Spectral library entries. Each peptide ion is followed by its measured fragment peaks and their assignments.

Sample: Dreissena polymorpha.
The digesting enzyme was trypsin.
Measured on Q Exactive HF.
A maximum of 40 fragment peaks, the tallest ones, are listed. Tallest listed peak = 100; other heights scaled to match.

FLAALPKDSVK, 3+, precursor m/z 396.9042
673.386 [30.7] (y6)
603.367 [6.0]
587.350 [3.3]
583.311 [3.2]
576.336 [3.2] (y5)
527.281 [7.8] (PKDSV internal)
509.273 [3.2]
499.285 [3.3]
490.276 [7.1]
474.267 [12.7]
464.777 [4.2] (y9²⁺)
456.255 [3.9]
448.241 [4.7] (y4)
393.739 [3.8] (y7²⁺)
359.242 [3.5]
345.223 [11.2]
341.181 [4.3] (PKD internal)
337.196 [11.1] (y6²⁺)
256.166 [10.2] (LAA internal)
239.972 [3.2]
233.164 [22.0] (a2)
226.154 [5.9] (PK internal)
221.960 [2.6]
211.144 [3.1] (LP internal)
185.128 [11.9] (LA internal)
175.119 [13.6]
161.092 [3.1]
158.092 [3.4]
157.133 [10.3] (LA-CO internal)
147.113 [9.7] (y1)
143.118 [3.0]
143.081 [8.7] (AA internal)
130.086 [5.8] (y1-NH3)
129.102 [14.0] (y1-H2O)
120.081 [100.0] (immonium F)
116.071 [5.9]
115.087 [7.4] (AA-CO internal)
102.055 [4.8]
86.097 [83.3] (immonium L/I)
84.081 [19.9] (immonium K-NH3)
Estimated confidence: 99%

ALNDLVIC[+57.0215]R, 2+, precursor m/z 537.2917
900.523 [10.8]
889.457 [45.4] (y7)
872.428 [10.0] (y7-NH3)
775.412 [22.4] (y6)
771.472 [9.3]
660.386 [35.7] (y5)
642.431 [9.1]
547.301 [46.5] (y4)
543.359 [16.6]
448.233 [41.2] (y3)
414.196 [10.3] (b4)
343.160 [18.2] (LND internal)
335.149 [11.5] (y2)
318.122 [14.8] (y2-NH3)
300.062 [18.3]
299.061 [16.1]
280.110 [15.1]
230.077 [14.0] (ND internal)
229.117 [8.1] (DL internal)
213.169 [10.0]
210.025 [38.1]
192.015 [7.7]
185.128 [28.2] (b2)
178.053 [9.2]
175.119 [26.7] (y1)
173.092 [19.9]
167.055 [8.6]
157.133 [80.6] (a2)
145.097 [22.2]
136.076 [15.8]
129.102 [32.4]
127.087 [7.0]
120.081 [24.6]
110.071 [12.3]
102.055 [8.4]
101.071 [7.9]
87.056 [11.8] (immonium N)
86.097 [100.0] (immonium L/I)
84.081 [26.8]
84.045 [10.7]
Estimated confidence: 99%

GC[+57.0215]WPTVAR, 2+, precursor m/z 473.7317
783.407 [7.4]
729.401 [27.2] (y6)
719.394 [6.1]
616.318 [6.0]
543.325 [84.5] (y5)
510.291 [7.3]
446.273 [11.6] (y4)
437.183 [7.1]
347.228 [8.7]
324.100 [7.4]
272.166 [5.6] (y5²⁺)
248.161 [14.6]
246.126 [6.7]
218.059 [26.8] (b2)
213.419 [7.4]
201.033 [13.5]
199.181 [12.2]
190.064 [8.3] (a2)
181.097 [20.3]
175.119 [33.5] (y1)
170.060 [12.5]
159.092 [83.5] (immonium W)
158.092 [6.6] (y1-NH3)
157.133 [6.6]
147.112 [18.9]
136.076 [70.9]
133.043 [6.0] (immonium C(cam))
130.086 [8.6]
130.065 [7.1]
129.102 [37.3]
120.081 [30.3]
110.071 [9.6]
102.055 [5.8]
101.071 [15.5]
86.097 [100.0]
84.081 [33.8]
84.045 [6.7]
75.056 [29.2]
72.081 [28.5] (immonium V)
70.066 [26.6] (immonium P)
Estimated confidence: 99%

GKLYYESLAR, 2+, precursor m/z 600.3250
1015.315 [1.5]
1014.523 [60.9] (y8)
901.441 [82.7] (y7)
738.378 [56.1] (y6)
575.314 [17.8] (y5)
558.294 [1.6]
462.270 [5.5] (b4)
446.272 [20.2] (y4)
434.278 [3.6] (a4)
433.247 [3.8]
405.249 [1.5] (KLY internal)
380.143 [1.8] (YES internal)
359.238 [1.9] (y3)
332.162 [1.6]
299.208 [25.2] (b3)
281.197 [32.3] (b3-H2O)
277.155 [4.5] (LY internal)
271.212 [1.7] (a3)
270.180 [7.7]
249.159 [8.2] (LY-CO internal)
247.143 [1.9]
246.156 [1.6] (y2)
241.155 [2.3]
229.129 [5.1] (y2-NH3)
212.835 [6.0]
212.810 [2.0]
197.165 [6.2]
186.124 [59.9] (b2)
175.119 [17.3] (y1)
169.097 [11.9] (b2-NH3)
168.113 [1.8] (b2-H2O)
141.102 [5.4]
139.086 [4.1]
136.076 [10.7] (immonium Y)
129.102 [100.0]
120.081 [1.5]
112.087 [1.6] (immonium R-NH3)
110.071 [4.5]
86.097 [11.9] (immonium L/I)
84.081 [29.2] (immonium K-NH3)
Estimated confidence: 99%

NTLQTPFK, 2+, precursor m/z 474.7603
844.453 [4.6]
834.460 [11.1] (y7)
733.417 [28.5] (y6)
620.340 [11.3] (y5)
603.313 [8.9] (y5-NH3)
531.349 [5.8]
492.283 [11.7] (y4)
443.242 [4.1]
418.263 [5.6]
391.234 [34.9] (y3)
373.221 [3.7] (y3-H2O)
347.228 [8.2]
294.180 [8.1] (y2)
284.161 [5.2]
283.177 [4.0]
245.128 [4.9] (PF internal)
217.133 [4.7] (PF-CO internal)
216.098 [8.9] (b2)
215.139 [10.8] (TL internal)
198.087 [5.0] (b2-H2O)
197.128 [10.3] (TL-H2O internal)
188.103 [16.5] (a2)
187.144 [27.3] (TL-CO internal)
171.076 [11.4]
147.113 [17.6] (y1)
143.082 [11.5]
142.123 [13.1]
130.087 [7.2] (y1-NH3)
129.102 [11.7] (y1-H2O)
129.066 [5.2]
120.081 [4.7] (immonium F)
101.071 [4.5] (immonium Q)
88.040 [12.4]
87.056 [12.2] (a1)
86.097 [100.0] (immonium L/I)
84.081 [8.1] (immonium K-NH3)
84.045 [5.2] (immonium Q-NH3)
74.061 [8.0] (immonium T)
70.066 [8.2] (immonium P)
69.070 [4.9]
Estimated confidence: 99%